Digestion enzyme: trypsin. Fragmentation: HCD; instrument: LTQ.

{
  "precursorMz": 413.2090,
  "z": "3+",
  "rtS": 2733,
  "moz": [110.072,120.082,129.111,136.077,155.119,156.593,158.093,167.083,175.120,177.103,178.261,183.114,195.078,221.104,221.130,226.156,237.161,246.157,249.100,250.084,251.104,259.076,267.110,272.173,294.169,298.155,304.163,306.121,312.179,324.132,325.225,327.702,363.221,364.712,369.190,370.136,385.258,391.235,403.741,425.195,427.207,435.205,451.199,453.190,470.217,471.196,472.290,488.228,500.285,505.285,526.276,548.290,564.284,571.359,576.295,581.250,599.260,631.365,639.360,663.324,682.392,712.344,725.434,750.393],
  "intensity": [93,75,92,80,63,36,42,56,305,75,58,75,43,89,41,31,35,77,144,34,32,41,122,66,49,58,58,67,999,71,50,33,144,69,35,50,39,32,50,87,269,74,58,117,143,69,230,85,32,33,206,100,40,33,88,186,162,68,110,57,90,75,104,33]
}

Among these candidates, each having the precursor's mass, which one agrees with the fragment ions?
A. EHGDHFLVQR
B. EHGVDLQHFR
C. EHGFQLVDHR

Option C. How many b and y ions does each candidate match? 3 for A, 3 for B and 11 for C.

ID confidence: confident, 99%
Labelled peaks:
ion	m/z
y(1)	175.120
y(2)	312.179
y(2)^2	156.593
y(3)	427.207
y(4)	526.276
y(5)	639.360
b(2)	267.110
b(3)	324.132
b(4)	471.196
b(5)	599.260
b(6)	712.344
y(1)-NH3	158.093
y(2)-H2O	294.169
y(6)-NH3	750.393
b(2)-H2O	249.100
b(3)-H2O	306.121
b(4)-H2O	453.190
b(5)-H2O	581.250
int. HGFQ	470.217
immonium H	110.072
immonium F	120.082